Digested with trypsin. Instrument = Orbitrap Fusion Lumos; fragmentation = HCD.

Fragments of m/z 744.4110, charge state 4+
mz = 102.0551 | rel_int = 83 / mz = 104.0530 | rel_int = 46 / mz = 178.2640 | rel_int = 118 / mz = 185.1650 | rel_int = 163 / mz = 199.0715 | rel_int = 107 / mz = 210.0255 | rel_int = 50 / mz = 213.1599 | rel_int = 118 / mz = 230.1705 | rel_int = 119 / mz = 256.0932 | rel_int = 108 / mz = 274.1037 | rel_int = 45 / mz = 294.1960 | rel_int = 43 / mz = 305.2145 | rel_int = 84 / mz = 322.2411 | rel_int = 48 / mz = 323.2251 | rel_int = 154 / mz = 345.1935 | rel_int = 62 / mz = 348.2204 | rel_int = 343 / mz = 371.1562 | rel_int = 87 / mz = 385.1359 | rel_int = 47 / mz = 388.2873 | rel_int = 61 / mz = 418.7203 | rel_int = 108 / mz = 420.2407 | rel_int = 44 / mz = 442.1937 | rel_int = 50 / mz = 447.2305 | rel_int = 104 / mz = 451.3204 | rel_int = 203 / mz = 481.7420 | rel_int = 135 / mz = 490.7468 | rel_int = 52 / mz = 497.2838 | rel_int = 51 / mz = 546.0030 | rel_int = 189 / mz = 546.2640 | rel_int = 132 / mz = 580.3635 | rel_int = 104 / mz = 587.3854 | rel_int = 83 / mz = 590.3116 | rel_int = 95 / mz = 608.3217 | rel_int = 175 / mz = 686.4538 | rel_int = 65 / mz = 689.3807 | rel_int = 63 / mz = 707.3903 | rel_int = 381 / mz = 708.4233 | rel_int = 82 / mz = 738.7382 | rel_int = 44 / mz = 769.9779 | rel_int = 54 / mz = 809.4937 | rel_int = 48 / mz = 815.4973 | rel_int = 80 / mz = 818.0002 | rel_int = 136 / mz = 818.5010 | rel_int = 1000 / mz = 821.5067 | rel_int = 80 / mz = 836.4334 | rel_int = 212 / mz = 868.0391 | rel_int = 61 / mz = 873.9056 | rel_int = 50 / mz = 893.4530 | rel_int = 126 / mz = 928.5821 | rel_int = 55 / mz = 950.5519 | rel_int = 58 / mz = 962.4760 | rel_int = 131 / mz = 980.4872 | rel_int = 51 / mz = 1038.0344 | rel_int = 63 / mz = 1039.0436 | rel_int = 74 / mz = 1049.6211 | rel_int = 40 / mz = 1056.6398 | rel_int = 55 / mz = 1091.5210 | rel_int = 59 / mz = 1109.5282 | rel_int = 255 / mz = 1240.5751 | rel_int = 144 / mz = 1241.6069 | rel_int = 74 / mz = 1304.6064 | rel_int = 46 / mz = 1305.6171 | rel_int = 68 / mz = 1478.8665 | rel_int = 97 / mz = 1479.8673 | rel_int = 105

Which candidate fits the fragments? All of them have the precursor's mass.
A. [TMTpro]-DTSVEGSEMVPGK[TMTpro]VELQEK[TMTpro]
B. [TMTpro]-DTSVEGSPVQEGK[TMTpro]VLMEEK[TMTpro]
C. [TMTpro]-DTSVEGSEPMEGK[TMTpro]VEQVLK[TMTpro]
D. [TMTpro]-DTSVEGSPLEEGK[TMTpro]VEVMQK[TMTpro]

Chosen: A ([TMTpro]-DTSVEGSEMVPGK[TMTpro]VELQEK[TMTpro]).

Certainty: 99%
Annotated peaks: y9^2 (818.50), b4 (707.39), b8 (1109.53), b5 (836.43), y1 (451.32), y9^3 (546.00), b3 (608.32), b9 (1240.58), b7-H2O (962.48), b6 (893.45), internal EGS-H2O (256.09), y2 (580.36), b3-H2O (590.31), cleaved tag (305.21), immonium E (102.06), internal PGK[TMTpro] (587.39), y3 (708.42), internal PGK[TMTpro]VE (815.50), y4 (821.51), internal VPGK[TMTpro] (686.45), b4-H2O (689.38), y10^2 (868.04), b8-H2O (1091.52), y5 (950.55), internal PGK[TMTpro]VEL (928.58), y8^2 (769.98), b7 (980.49), y9-H2O^2 (809.49), immonium M (104.05), internal EGS (274.10), b1 (420.24), y6 (1049.62)